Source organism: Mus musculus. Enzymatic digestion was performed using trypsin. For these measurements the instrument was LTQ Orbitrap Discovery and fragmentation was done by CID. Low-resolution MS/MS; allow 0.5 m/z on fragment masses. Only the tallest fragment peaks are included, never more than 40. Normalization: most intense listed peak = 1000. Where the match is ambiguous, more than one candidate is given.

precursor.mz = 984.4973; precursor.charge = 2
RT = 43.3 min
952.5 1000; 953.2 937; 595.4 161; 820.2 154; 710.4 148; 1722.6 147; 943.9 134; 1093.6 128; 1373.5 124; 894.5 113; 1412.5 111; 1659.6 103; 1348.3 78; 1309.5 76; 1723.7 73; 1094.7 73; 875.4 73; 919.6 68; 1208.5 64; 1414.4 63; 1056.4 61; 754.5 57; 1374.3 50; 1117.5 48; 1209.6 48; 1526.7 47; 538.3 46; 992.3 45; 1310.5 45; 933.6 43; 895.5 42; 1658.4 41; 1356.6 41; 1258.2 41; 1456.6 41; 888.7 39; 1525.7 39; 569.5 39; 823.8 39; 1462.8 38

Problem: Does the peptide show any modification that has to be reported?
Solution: Yes, the peptide is modified: oxidation on M7.

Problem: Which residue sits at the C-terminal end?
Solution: R = arginine.

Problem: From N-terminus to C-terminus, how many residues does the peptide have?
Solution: Length: 18 residues.

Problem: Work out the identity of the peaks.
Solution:
mz,ion
710.4,y6
894.5,y8
1093.6,y10
1208.5,y11
1412.5,y13
1525.7,y14
820.2,y15^2+
875.4,b8
1373.5,b13
1722.6,b16
754.5,y14-18^2+
538.3,b5-18
1056.4,b10-18
1356.6,b13-17
1117.5,a11
595.4,y5 or b6-18
895.5,y8 isotope
1094.7,y10 isotope
1209.6,y11 isotope
1374.3,b13 isotope
1723.7,b16 isotope

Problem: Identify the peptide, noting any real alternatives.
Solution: ISELLGM(ox)DKAALDFSDAR
Posterior probability: 99%

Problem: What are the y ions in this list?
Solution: y6, y8, y10, y11, y13, y14 and y15.

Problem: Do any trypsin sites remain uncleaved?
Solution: 1, on the C-terminal side of K9.

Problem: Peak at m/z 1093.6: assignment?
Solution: The ion y10 accounts for m/z 1093.6: the last 10 residues (KAALDFSDAR), charge 1+.